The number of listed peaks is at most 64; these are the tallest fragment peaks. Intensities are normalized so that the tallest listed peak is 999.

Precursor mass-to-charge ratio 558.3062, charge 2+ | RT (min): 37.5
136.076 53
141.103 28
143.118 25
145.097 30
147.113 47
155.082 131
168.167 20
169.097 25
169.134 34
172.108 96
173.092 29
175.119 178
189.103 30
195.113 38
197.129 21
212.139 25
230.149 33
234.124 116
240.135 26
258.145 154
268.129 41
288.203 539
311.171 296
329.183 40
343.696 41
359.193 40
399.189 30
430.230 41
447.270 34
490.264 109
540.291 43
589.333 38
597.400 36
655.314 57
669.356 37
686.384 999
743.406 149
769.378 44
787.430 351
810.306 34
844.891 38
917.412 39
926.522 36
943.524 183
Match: ATK[Formyl]TPVSDLR [high]
Formula: C47H82N14O17 | Monoisotopic mass: 1114.5982 Da | Backbone bonds with an ion: 7 of 9 | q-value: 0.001 | From protein: Titin (Ttn, A2ASS6) | Residues: 22410-22419 | Taxon: Mus musculus
Assigned peaks: 145.097: a2, 155.082: b2-H2O, 169.134: internal PV-CO, 173.092: b2, 175.119: y1, 197.129: internal PV, 230.149: internal TK[Formyl]-CO, 240.135: internal TK[Formyl]-H2O, 258.145: internal TK[Formyl], 288.203: y2, 311.171: b3-H2O, 329.183: b3, 343.696: y6^2+, 359.193: internal TK[Formyl]T, 399.189: internal PVSD, 430.230: b4, 490.264: y4, 589.333: y5, 669.356: y6-NH3, 686.384: y6, 787.430: y7, 943.524: y8

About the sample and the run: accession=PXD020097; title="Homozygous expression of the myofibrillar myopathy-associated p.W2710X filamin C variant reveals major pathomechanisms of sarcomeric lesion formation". organism=Mus musculus. Experimental condition: material: soleus muscle fiber sarcoplasm, laser-microdissected; extract: tryptic digest. The digesting enzyme was trypsin. Acquisition was done on Q Exactive.